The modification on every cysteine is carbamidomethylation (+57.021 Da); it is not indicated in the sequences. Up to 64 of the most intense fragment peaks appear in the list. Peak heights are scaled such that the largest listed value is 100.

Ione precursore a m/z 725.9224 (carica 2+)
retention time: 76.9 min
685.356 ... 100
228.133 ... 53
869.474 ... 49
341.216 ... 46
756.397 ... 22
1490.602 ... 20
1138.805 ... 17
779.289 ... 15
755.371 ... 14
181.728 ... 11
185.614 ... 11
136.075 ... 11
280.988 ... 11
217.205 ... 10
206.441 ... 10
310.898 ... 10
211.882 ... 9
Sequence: LNLLQLAPGGQ[+0.9840]LGR (likely)
Neutral mass: 1449.830 Da
Peak identities:
685.36: y7
228.13: b2
869.47: y9
341.22: b3
756.40: y8

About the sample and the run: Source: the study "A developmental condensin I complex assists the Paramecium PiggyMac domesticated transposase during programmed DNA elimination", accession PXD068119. organism=Paramecium tetraurelia. Digestion enzyme: trypsin. Spectrometer: timsTOF Pro 2.